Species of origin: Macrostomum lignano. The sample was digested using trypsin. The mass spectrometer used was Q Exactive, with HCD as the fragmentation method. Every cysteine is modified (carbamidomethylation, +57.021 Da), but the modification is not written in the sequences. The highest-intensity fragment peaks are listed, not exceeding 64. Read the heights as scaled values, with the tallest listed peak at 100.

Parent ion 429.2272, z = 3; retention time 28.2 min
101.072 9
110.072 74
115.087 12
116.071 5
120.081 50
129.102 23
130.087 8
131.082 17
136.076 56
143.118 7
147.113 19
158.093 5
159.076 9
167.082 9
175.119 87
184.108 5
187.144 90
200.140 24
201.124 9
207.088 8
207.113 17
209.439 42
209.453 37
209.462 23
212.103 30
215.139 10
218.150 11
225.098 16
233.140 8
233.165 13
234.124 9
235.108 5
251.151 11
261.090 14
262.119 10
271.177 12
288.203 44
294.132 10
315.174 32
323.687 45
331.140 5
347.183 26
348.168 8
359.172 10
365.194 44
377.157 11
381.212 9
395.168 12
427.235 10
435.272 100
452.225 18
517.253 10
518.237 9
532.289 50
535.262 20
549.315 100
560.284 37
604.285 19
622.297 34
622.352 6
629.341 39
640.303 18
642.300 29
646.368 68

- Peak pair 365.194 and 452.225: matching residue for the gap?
  The difference is 87.031, which corresponds to serine (S), residue mass 87.032.

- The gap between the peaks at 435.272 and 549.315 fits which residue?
  The spacing of 114.043 matches asparagine (N), whose residue mass is 114.043.

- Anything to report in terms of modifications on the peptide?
  No, none.

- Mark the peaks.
  imm(H)	110.07
imm(F)	120.08
y1-NH3	158.09
y1	175.12
internal-PN-CO	184.11
a2	200.14
internal-HS-H2O	207.09
internal-PN	212.10
internal-HS	225.10
internal-NF-CO	234.12
internal-LH	251.15
internal-NF	262.12
y2-NH3	271.18
y2	288.20
y5-NH3++	315.17
y5++	323.69
b3-H2O	347.18
b3-NH3	348.17
internal-PNF	359.17
b3	365.19
y3	435.27
b4	452.23
y4-NH3	532.29
b5-H2O	535.26
y4	549.32
b6-H2O	622.30
y5-NH3	629.34
b6	640.30
y5	646.37

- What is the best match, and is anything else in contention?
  {"NLHSTSPNFIR": "high"}

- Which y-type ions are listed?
  y1, y2, y3, y4 and y5.

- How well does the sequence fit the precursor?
  That is an error of +1.8 ppm, since the calculated m/z is 429.2264.

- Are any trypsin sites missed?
  There are none.

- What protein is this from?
  Paramyosin (A0A1I8H0I2), residues 708 to 718 (not unique: other genes encoding it, 11).